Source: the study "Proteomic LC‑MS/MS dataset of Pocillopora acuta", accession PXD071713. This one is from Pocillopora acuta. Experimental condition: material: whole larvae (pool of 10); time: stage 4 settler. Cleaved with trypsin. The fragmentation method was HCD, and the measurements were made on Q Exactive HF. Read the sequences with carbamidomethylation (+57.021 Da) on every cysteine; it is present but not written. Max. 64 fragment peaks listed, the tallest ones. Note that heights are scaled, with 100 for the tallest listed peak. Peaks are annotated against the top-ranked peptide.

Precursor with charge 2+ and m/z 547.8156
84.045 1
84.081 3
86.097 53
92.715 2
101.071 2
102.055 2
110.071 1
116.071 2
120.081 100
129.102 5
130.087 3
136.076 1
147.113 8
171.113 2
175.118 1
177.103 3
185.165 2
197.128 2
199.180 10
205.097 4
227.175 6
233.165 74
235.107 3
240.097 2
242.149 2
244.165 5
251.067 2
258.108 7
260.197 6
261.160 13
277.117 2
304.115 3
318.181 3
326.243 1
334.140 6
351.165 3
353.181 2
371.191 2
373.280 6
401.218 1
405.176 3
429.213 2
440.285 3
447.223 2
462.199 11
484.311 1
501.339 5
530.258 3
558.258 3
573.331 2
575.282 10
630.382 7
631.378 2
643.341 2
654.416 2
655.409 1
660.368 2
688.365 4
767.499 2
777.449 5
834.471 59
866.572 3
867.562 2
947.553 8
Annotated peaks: 147.113 = y1 +K | 260.197 = y2 +L | 373.280 = y3 +I | 501.339 = y4 +Q | 630.382 = y5 +E | 777.449 = y6 +F | 834.471 = y7 +G | 947.553 = y8 +L | 261.160 = b2 +FL | 318.181 = b3 +G | 129.102 = y1-H2O | 130.087 = y1-NH3 | 484.311 = y4-NH3 | 233.165 = a2 | 171.113 = int LG | 177.103 = int GF-CO | 199.180 = int IL-CO | 205.097 = int GF | 227.175 = int IL | 240.097 = int EQ-H2O | 242.149 = int QI | 258.108 = int EQ | 277.117 = int FE | 334.140 = int GFE | 353.181 = int EQI-H2O | 371.191 = int EQI | 405.176 = int FEQ | 447.223 = int LGFE | 462.199 = int GFEQ | 84.045 = immonium E-H2O | 84.081 = immonium K-NH3 | 86.097 = immonium L/I | 101.071 = immonium Q | 102.055 = immonium E | 120.081 = immonium F
Peptide candidates:
#1 FLGFEQILK, 0.99
Molecular formula: C54H83N11O13 | Calculated monoisotopic mass: 1093.6172 Da | Precursor mass error: -0.5 ppm | Matched intensity: 86% | Bond coverage: 8 of 8 | Measured neutral mass: 1093.617 Da